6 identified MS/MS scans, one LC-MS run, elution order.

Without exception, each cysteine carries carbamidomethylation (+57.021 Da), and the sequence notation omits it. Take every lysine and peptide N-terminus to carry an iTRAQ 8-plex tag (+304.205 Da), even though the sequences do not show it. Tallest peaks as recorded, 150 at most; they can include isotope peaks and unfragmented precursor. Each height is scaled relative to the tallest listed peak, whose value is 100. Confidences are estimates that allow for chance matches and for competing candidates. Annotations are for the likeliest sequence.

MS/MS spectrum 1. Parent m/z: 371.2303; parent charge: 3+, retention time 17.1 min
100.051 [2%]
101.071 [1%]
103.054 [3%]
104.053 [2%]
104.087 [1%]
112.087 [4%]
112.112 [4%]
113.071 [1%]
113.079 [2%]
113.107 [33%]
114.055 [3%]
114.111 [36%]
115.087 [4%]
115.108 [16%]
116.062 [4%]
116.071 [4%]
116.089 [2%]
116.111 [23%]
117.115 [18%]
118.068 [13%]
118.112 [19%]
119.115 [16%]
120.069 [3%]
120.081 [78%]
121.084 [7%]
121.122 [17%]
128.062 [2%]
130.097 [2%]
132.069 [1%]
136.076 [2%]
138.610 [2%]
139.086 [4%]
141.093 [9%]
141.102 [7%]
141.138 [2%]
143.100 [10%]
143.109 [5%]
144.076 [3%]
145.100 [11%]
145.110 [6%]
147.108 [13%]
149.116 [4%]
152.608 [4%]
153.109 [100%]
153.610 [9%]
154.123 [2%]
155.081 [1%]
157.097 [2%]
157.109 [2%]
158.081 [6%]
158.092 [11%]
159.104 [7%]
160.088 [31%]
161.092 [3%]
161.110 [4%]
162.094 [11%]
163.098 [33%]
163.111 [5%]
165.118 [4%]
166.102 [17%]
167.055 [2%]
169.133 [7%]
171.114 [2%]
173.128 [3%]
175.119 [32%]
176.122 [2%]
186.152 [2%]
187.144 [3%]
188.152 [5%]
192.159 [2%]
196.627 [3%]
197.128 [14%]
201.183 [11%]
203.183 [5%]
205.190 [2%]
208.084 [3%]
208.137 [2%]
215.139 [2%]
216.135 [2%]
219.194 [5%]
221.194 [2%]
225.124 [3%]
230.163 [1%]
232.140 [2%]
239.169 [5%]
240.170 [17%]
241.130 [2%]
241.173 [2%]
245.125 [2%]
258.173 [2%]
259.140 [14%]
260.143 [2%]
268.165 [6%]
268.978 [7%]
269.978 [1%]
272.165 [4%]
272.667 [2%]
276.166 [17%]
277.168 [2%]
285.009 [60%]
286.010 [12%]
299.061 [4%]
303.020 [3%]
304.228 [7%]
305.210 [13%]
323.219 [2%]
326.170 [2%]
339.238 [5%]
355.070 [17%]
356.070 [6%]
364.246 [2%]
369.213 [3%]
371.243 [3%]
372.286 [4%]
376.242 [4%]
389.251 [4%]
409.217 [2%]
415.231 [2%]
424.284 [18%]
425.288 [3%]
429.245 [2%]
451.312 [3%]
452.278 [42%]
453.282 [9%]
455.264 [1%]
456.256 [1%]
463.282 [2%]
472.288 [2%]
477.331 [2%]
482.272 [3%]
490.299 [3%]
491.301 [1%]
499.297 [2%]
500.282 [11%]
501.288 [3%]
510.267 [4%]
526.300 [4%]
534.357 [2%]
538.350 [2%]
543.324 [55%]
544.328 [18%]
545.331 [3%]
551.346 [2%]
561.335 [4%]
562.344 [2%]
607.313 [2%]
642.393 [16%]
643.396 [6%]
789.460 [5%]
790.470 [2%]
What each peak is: Imm-R-NH3 (112.087); reporter (113.107); reporter (114.111); reporter (115.108); reporter (116.111); reporter (117.115); reporter (118.112); reporter (119.115); reporter (121.122); y1-H2O (157.109); y1-NH3 (158.092); y1 (175.119); y1 13C (176.122); y2-NH3 (259.140); y2-NH3 13C (260.143); y5-H2O(2+) (272.165); y5-H2O(2+) 13C (272.667); y2 (276.166); y2 13C (277.168); tag ion (305.210); y3-H2O (371.243); y3 (389.251); a1 (424.284); a1 13C (425.288); b1 (452.278); b1 13C (453.282); y4-H2O (472.288); y4 (490.299); y4 13C (491.301); y5-H2O (543.324); y5-H2O 13C (544.328); y5-H2O 13C2 (545.331); b2 (551.346); y5 (561.335); y5 13C (562.344); y6-H2O (642.393); y6-H2O 13C (643.396)
Top hit: FVATITR
Confidence: 99%

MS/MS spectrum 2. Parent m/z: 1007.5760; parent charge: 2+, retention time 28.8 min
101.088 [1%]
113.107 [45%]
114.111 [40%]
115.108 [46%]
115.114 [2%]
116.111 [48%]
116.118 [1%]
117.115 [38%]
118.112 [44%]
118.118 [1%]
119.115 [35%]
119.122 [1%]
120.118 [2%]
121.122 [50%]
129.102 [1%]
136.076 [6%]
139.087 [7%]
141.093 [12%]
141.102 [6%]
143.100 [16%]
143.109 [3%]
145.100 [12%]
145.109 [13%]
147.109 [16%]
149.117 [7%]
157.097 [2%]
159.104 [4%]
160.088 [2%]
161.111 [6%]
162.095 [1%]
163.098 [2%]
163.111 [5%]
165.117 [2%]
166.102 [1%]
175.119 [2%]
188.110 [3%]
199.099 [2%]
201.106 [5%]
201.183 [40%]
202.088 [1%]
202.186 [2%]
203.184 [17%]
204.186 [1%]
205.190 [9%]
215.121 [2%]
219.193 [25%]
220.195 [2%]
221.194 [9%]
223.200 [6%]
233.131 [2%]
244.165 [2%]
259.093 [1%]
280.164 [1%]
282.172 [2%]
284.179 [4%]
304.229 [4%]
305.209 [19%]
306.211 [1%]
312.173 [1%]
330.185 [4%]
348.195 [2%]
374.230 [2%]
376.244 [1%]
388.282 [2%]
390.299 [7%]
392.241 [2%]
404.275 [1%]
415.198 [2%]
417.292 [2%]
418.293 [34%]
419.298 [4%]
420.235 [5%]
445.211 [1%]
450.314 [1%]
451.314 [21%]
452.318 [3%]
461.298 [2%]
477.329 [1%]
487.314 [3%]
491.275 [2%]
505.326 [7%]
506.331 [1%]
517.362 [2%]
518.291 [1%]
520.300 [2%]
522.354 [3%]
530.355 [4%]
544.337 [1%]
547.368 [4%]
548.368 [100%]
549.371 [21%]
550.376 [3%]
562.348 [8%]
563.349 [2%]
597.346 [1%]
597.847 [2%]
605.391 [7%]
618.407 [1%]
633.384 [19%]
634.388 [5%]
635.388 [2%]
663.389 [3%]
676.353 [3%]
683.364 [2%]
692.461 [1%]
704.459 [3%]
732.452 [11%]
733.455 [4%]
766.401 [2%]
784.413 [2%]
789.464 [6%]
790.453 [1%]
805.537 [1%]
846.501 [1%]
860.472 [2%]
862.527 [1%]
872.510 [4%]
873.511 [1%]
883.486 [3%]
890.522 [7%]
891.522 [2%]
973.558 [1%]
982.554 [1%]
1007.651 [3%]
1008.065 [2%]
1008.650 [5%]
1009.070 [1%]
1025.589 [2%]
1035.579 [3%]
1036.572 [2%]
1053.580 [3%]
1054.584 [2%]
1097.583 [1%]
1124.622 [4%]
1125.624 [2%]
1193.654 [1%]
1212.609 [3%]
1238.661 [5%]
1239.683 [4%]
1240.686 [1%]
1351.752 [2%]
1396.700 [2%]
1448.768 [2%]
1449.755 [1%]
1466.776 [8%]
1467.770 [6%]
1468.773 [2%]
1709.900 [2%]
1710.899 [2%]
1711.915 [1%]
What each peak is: reporter (113.107); reporter (114.111); reporter (115.108); reporter (115.114); reporter (116.111); reporter (116.118); reporter (117.115); reporter (118.112); reporter (118.118); reporter (119.115); reporter (119.122); reporter (120.118); reporter (121.122); int VG-CO (129.102); Imm-Y (136.076); int VG (157.097); tag ion (305.209); tag ion 13C (306.211); a1 (390.299); b1 (418.293); b1 13C (419.298); y1 (451.314); y1 13C (452.318); a2 (477.329); b2-H2O (487.314); b2 (505.326); b2 13C (506.331); y2-H2O (530.355); b3-H2O (544.337); y2 (548.368); y2 13C (549.371); y2 13C2 (550.376); b3 (562.348); b3 13C (563.349); a4 (605.391); b4 (633.384); b4 13C (634.388); b4 13C2 (635.388); y3 (663.389); a5 (704.459); b5 (732.452); b5 13C (733.455); b6 (789.464); a7 (862.527); b7-H2O (872.510); b7-H2O 13C (873.511); b7 (890.522); b7 13C (891.522); a8 (1025.589); b8-H2O (1035.579); b8 (1053.580); b8 13C (1054.584); b9 (1124.622); b9 13C (1125.624); b10 (1238.661); b11 (1351.752); b12-H2O (1448.768); b12 (1466.776); b12 13C (1467.770); b12 13C2 (1468.773)
Top hit: ISGAVGTYANIDPK
Confidence: 99%

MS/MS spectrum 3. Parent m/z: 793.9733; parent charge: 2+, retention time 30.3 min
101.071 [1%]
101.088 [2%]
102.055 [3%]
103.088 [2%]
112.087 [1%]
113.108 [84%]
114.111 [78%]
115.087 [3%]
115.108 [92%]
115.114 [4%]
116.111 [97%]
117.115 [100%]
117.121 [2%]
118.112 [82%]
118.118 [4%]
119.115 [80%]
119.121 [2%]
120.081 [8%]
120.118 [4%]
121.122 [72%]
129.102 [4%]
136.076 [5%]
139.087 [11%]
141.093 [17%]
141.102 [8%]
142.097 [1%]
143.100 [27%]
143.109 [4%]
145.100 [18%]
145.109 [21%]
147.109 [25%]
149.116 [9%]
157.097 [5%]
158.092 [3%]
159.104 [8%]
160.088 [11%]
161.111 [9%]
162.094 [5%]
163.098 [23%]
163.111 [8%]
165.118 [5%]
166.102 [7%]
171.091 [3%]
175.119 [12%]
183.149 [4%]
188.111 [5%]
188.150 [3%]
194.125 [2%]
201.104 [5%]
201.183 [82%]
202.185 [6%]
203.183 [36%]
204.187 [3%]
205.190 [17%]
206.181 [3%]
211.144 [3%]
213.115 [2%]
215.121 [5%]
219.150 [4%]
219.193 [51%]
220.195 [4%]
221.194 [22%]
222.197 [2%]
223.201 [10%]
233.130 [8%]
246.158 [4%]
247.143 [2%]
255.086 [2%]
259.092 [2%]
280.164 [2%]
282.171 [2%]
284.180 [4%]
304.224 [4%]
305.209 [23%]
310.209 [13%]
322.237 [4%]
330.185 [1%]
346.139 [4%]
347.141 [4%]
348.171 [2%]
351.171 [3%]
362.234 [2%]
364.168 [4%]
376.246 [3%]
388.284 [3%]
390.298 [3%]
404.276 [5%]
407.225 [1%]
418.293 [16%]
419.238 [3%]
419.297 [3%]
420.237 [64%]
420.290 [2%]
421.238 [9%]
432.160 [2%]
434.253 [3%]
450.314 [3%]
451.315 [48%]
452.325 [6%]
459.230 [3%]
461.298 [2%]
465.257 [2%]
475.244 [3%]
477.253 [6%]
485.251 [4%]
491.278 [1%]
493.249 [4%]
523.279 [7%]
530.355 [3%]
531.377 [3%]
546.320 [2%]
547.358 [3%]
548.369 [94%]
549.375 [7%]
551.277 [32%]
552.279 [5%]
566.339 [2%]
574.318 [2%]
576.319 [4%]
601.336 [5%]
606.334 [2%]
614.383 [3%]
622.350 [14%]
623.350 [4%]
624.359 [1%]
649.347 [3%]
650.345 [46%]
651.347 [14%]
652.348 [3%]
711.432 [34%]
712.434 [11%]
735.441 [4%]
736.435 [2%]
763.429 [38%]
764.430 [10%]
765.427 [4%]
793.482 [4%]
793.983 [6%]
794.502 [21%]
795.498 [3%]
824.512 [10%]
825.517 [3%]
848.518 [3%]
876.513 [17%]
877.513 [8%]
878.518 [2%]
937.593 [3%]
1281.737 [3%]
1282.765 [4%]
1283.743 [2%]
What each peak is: reporter (113.108); reporter (114.111); reporter (115.108); reporter (115.114); reporter (116.111); reporter (117.115); reporter (117.121); reporter (118.112); reporter (118.118); reporter (119.115); reporter (119.121); reporter (120.118); reporter (121.122); Imm-Y (136.076); tag ion (305.209); b1 (420.237); b1 13C (421.238); y1 (451.315); a2 (523.279); b2 (551.277); b2 13C (552.279); y2 (614.383); a3 (622.350); a3 13C (623.350); b3 (650.345); b3 13C (651.347); b3 13C2 (652.348); y3 (711.432); y3 13C (712.434); b4 (763.429); b4 13C (764.430); b4 13C2 (765.427); y4 (824.512); y4 13C (825.517); a5 (848.518); b5 (876.513); b5 13C (877.513); b5 13C2 (878.518); y5 (937.593)
Top hit: DMVILPYK
Confidence: 99%

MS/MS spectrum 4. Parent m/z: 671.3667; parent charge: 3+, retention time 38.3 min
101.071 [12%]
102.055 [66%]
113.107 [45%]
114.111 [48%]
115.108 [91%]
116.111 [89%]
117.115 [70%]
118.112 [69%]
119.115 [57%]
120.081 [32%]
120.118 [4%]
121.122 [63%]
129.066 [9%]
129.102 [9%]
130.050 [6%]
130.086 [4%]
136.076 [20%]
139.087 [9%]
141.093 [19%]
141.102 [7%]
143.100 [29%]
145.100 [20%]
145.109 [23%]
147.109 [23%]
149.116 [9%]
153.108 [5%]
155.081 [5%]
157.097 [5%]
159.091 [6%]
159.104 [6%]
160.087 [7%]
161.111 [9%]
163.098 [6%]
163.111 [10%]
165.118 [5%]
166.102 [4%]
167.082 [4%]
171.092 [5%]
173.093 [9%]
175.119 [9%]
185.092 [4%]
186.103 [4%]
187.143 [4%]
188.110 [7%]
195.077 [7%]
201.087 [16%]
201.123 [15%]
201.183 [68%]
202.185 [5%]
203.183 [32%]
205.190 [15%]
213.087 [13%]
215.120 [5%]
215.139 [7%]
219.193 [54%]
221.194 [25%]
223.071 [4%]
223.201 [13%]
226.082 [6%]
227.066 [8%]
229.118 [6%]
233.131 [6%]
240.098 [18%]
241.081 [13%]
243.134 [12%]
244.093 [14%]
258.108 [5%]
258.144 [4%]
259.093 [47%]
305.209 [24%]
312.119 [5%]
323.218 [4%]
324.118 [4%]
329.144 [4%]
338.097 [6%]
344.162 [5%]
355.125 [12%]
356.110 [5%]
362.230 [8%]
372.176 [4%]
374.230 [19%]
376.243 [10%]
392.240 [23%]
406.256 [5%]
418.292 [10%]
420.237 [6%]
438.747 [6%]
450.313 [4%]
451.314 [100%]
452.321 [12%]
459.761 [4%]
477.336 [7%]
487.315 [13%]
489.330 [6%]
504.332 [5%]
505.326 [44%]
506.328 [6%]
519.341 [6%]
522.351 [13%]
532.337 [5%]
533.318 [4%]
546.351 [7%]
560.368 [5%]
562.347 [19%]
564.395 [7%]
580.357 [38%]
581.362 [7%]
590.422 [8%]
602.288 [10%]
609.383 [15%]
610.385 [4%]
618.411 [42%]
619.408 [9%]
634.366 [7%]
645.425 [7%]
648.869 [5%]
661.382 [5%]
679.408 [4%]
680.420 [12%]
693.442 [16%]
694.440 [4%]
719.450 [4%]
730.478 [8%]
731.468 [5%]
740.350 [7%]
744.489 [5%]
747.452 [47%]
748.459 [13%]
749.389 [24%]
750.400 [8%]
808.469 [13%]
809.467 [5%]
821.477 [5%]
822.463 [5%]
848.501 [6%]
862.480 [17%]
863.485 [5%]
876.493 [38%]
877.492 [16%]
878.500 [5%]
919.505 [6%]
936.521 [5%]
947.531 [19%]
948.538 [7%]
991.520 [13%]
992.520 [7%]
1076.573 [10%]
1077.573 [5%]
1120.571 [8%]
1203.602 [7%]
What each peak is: Imm-Q (101.071); Imm-E (102.055); reporter (113.107); reporter (114.111); reporter (115.108); reporter (116.111); reporter (117.115); reporter (118.112); reporter (119.115); reporter (120.118); reporter (121.122); tag ion (305.209); int AEQ (329.144); int LEE (372.176); b1 (392.240); y1 (451.314); y1 13C (452.321); y5-H2O(2+) (459.761); a2 (477.336); b2-H2O (487.315); b2 (505.326); b2 13C (506.328); y2-H2O (562.347); y2 (580.357); y2 13C (581.362); b3 (618.411); y3 (693.442); y3 13C (694.440); b4 (747.452); b4 13C (748.459); y4 (808.469); y4 13C (809.467); a5 (848.501); b5 (876.493); b5 13C (877.492); b5 13C2 (878.500); y5-NH3 (919.505); y5 (936.521); b6 (947.531); b6 13C (948.538); b7 (1076.573); b7 13C (1077.573)
Top hit: SLLEEAEQDLEK
Confidence: 99%

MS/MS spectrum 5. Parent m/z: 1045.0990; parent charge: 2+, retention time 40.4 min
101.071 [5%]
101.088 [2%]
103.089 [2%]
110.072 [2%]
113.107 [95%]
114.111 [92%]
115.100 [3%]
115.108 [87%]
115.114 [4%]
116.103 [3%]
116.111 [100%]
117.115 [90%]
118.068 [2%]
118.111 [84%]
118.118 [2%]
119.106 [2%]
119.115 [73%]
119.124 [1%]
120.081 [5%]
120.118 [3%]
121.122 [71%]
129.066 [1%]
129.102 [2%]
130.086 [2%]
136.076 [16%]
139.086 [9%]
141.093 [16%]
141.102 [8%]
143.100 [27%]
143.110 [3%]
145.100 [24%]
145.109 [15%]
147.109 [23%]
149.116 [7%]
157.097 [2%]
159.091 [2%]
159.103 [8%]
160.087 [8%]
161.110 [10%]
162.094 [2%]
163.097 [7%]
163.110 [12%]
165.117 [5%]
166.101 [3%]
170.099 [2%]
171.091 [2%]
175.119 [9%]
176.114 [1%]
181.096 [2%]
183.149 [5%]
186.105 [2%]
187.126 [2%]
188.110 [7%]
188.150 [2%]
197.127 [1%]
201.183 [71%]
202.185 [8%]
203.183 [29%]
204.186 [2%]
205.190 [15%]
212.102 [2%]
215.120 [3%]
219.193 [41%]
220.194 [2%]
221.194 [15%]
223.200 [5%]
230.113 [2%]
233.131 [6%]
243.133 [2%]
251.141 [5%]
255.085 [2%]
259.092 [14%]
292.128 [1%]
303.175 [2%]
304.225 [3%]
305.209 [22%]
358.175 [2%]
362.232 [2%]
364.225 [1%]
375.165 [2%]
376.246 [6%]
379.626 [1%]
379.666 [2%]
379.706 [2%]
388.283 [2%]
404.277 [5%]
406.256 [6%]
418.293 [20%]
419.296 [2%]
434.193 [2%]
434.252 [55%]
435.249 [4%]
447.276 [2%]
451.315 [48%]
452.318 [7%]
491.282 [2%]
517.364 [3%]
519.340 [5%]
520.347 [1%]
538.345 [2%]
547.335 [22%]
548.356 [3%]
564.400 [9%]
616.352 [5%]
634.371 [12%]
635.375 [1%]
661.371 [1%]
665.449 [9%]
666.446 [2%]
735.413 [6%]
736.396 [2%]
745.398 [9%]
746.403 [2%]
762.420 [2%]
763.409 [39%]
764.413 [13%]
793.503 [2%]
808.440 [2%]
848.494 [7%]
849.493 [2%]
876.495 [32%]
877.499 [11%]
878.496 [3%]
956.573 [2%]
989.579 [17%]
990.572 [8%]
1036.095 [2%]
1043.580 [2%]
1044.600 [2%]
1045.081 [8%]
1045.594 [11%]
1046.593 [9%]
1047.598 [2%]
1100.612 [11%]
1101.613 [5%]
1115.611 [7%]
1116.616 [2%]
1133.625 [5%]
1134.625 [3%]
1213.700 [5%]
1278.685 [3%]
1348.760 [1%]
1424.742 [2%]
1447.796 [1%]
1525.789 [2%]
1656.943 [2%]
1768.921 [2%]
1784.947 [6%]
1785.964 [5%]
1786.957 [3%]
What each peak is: Imm-Q (101.071); reporter (113.107); reporter (114.111); reporter (115.108); reporter (115.114); reporter (116.103); reporter (116.111); reporter (117.115); reporter (118.111); reporter (118.118); reporter (119.106); reporter (119.115); reporter (120.118); reporter (121.122); Imm-Y (136.076); tag ion (305.209); a1 (406.256); b1 (434.252); y1 (451.315); y1 13C (452.318); a2 (519.340); a2 13C (520.347); b2 (547.335); y2 (564.400); b3-H2O (616.352); b3 (634.371); b3 13C (635.375); y3 (665.449); a4 (735.413); b4-H2O (745.398); b4-H2O 13C (746.403); b4 (763.409); b4 13C (764.413); y4 (793.503); a5 (848.494); a5 13C (849.493); b5 (876.495); b5 13C (877.499); b5 13C2 (878.496); y5 (956.573); b6 (989.579); prec-H2O(2+) (1036.095); y7 (1100.612); y7 13C (1101.613); b8-H2O (1115.611); b8-H2O 13C (1116.616); b8 (1133.625); b8 13C (1134.625); y8 (1213.700); b9-H2O (1278.685); b10 (1424.742); b11 (1525.789)
Top hit: ELSELIGSYQTLK
Confidence: 99%

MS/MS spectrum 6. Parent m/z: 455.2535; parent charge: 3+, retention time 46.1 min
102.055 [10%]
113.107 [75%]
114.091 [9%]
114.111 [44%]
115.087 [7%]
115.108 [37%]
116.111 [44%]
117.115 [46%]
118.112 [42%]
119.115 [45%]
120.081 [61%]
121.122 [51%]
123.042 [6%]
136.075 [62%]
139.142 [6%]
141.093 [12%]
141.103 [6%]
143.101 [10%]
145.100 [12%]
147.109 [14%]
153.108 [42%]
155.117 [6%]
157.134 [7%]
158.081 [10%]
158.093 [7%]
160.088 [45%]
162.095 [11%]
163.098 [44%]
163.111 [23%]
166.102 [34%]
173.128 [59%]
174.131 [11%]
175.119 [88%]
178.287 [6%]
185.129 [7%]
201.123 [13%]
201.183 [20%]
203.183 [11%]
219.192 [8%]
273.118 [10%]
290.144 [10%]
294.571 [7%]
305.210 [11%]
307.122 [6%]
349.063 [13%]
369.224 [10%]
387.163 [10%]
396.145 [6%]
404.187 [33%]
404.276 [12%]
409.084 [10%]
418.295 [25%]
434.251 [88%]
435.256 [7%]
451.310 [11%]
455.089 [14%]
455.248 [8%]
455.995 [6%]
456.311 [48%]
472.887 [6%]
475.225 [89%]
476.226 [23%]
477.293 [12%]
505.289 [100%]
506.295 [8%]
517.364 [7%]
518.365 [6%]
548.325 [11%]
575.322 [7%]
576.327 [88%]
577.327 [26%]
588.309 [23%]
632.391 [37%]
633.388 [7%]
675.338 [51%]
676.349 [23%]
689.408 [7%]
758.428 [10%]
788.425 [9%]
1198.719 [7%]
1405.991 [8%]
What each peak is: Imm-E (102.055); reporter (113.107); reporter (114.111); reporter (115.108); reporter (116.111); reporter (117.115); reporter (118.112); reporter (119.115); reporter (121.122); int AL-CO (157.134); y1-NH3 (158.093); int LS-CO (173.128); int LS-CO 13C (174.131); y1 (175.119); int AL (185.129); int LS (201.123); y2-NH3 (273.118); y2 (290.144); tag ion (305.210); y3-NH3 (387.163); y3 (404.187); b1 (434.251); b1 13C (435.256); y4 (475.225); y4 13C (476.226); a2 (477.293); b2 (505.289); b2 13C (506.295); a3 (548.325); b3 (576.327); b3 13C (577.327); y5 (588.309); y6 (675.338); b4 (689.408); b5-H2O (758.428); y7 (788.425)
Top hit: EAALSIANDR
Confidence: 99%

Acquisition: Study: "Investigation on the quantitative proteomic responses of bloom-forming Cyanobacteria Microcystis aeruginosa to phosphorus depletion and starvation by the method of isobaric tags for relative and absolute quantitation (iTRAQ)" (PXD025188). The origin of the sample is Microcystis aeruginosa. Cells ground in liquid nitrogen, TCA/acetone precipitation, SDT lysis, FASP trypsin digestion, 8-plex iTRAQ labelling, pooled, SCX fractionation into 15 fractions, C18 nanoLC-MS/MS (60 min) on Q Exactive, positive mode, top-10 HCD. The sample: strain: FACHB-905; material: cells; medium: BG-11 with varied phosphorus; time: 7 days; mixed conditions: phosphorus 5.4 mg/L (2 replicates), 0.054 mg/L (3 replicates), 0 mg/L (3 replicates); fraction: SCX fraction 5. The sample was digested using trypsin. The fragmentation method was HCD, and the measurements were made on Q Exactive HF.